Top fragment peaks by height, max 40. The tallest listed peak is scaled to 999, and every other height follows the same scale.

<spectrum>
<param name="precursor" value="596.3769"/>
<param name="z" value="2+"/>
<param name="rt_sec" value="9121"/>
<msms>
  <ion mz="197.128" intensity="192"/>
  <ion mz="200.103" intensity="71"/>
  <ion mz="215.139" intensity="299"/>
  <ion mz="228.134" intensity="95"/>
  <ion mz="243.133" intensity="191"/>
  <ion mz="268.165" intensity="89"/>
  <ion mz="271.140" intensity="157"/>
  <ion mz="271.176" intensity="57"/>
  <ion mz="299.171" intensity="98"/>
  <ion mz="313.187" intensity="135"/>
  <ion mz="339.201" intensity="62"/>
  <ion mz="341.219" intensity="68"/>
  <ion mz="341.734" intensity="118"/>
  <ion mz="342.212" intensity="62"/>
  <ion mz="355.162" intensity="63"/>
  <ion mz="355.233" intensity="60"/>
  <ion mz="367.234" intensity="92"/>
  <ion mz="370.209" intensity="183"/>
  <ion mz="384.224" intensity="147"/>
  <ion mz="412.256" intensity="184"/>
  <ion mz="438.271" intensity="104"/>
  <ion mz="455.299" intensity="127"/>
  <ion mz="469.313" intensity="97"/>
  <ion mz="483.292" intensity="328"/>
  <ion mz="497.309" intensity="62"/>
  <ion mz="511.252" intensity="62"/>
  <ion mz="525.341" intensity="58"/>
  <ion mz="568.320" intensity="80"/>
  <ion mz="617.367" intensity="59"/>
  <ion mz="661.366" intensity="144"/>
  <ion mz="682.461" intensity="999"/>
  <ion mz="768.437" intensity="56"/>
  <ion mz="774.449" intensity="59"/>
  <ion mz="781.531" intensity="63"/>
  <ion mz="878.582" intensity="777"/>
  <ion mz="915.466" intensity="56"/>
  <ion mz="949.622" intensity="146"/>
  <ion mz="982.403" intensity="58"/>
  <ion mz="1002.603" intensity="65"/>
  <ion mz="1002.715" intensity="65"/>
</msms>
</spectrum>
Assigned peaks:
682.46 y6
341.73 y6++
781.53 y7 +V
878.58 y8 +P
949.62 y9 +A
243.13 b2 +EL
271.18 y2-NH3
215.14 a2
197.13 internal PV
268.17 internal APV
Putative peptide: ELAPVPALLIR [strong, 90%]
Mods: none; Formula: C56H98N14O14; Theoretical neutral mass: 1190.7387 Da; Mass error: +0.5 ppm; Explained intensity: 50%; Measured neutral mass: 1190.739 Da

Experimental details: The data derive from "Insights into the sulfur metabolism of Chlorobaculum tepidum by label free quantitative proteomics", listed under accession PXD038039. Derived from Chlorobaculum tepidum TLS. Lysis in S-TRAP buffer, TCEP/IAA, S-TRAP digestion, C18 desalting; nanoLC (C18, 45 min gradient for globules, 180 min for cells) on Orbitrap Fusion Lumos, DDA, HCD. Sample details: material: whole cell lysate; time: 40 hours post incubation. The protein sample was treated with trypsin for digestion. Fragmentation type: HCD.